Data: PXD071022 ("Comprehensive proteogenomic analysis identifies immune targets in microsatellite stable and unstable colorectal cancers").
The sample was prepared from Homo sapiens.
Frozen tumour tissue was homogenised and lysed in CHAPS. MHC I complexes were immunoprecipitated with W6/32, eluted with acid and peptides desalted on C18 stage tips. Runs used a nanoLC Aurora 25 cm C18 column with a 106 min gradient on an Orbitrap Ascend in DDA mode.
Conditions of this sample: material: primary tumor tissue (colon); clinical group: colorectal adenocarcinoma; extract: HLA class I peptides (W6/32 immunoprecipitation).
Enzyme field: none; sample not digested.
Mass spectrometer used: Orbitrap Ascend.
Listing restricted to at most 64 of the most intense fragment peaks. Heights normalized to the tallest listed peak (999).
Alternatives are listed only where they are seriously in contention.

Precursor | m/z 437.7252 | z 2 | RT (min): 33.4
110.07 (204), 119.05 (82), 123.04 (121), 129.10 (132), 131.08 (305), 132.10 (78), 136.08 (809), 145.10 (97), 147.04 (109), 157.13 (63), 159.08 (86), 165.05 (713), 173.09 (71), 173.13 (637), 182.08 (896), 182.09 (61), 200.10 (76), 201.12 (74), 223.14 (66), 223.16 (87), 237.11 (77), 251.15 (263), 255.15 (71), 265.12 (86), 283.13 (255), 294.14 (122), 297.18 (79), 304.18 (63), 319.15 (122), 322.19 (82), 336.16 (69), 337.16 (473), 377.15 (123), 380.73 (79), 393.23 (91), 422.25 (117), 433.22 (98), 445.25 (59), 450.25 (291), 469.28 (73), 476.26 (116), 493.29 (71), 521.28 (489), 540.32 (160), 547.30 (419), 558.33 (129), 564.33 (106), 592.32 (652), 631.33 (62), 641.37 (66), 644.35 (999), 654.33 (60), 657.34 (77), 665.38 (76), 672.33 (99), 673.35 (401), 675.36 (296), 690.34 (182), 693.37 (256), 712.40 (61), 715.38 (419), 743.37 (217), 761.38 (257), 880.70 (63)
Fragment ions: immonium H = 110.07, immonium Y = 136.08, y1 = 182.08, b2-H2O = 182.09, b2 = 200.10, y2-H2O = 265.12, y2 = 283.13, b3-H2O = 319.15, int(HLA) = 322.19, y3-H2O = 336.16, b3 = 337.16, int(HLAA) = 393.23, a4 = 422.25, b4-NH3 = 433.22, b4 = 450.25, a5 = 493.29, b5 = 521.28, a6 = 564.33, b6 = 592.32, y6-H2O = 657.34, a7 = 665.38, b7 = 693.37
Peptide: AQHLAATY (high)
PTMs: none | Matched intensity: 41% | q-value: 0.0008 | Precursor neutral mass: 873.436 Da